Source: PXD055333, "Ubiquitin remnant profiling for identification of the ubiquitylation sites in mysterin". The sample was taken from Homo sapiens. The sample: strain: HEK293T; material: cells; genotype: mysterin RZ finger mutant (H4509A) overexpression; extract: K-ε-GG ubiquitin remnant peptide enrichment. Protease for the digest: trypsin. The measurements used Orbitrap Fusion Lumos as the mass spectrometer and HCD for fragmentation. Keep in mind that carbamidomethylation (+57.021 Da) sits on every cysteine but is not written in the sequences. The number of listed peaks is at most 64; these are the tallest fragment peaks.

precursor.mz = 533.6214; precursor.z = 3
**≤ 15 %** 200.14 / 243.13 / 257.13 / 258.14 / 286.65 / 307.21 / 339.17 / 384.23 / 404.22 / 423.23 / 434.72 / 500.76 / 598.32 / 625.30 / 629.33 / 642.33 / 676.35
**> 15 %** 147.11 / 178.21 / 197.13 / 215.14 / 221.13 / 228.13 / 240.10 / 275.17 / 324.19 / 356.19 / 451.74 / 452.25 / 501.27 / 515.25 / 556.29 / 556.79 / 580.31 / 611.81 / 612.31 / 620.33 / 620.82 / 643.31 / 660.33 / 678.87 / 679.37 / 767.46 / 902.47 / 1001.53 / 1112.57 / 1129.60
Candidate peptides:
#1 EIVQQVK[GG]QQEQK	99%
Modified residues: a diglycine remnant of ubiquitin on K7; Calculated monoisotopic mass: 1597.8424 Da; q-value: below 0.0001
Fragment ions: 147.11 is y1; 200.14 is VQ-CO internal; 215.14 is a2; 228.13 is VQ internal; 243.13 is b2; 257.13 is QQ internal; 258.14 is y2-NH3; 275.17 is y2; 324.19 is b3-H2O; 356.19 is VQQ internal; 404.22 is y3; 451.74 is y6++; 452.25 is b4-H2O; 501.27 is y7++; 515.25 is y4-NH3; 556.29 is y8-H2O++; 556.79 is y8-NH3++; 580.31 is b5-H2O; 598.32 is b5; 620.33 is y9-H2O++; 620.82 is y9-NH3++; 629.33 is y9++; 642.33 is y5-H2O; 643.31 is y5-NH3; 660.33 is y5; 678.87 is y10++; 679.37 is b6-H2O; 902.47 is y6; 1001.53 is y7; 1112.57 is y8-NH3; 1129.60 is y8